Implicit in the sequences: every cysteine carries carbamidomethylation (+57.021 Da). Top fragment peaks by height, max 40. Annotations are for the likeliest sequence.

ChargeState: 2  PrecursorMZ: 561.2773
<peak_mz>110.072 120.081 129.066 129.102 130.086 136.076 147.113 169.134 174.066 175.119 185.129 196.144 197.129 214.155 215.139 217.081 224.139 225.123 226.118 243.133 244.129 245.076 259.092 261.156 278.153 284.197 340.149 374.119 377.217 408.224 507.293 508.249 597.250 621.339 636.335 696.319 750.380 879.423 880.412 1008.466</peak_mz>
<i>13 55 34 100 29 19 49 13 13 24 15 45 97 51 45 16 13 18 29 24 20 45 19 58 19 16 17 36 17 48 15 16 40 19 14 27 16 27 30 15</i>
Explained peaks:
147.113	y1
261.156	y2
408.224	y3
507.293	y4
636.335	y5
880.412	y7
129.102	y1-H2O
130.086	y1-NH3
244.129	y2-NH3
224.139	b2-H2O
225.123	b2-NH3
340.149	b3-NH3
597.250	b5-H2O
696.319	b6-H2O
214.155	a2
374.119	internal DEE
120.081	imm(F)
Candidate sequences:
1. QIDEEVFNK 0.99
PTMs: none | Molecular formula: C49H76N12O18 | Mass error: -0.0 ppm | Observed mass: 1120.540 Da | Residues whose order the peaks leave open: Q1-I2, D3-E4

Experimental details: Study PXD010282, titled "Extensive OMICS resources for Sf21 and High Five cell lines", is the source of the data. The study covers Spodoptera frugiperda and Trichoplusia ni. The sample: strain: Sf21; material: cells; extract: tryptic peptides, high pH reversed-phase prefractionated; method: MaxQuant Andromeda peak list, HCD FTMS. Protease: trypsin. Processing: isotope clusters collapsed and converted to charge 1; other peaks left as measured.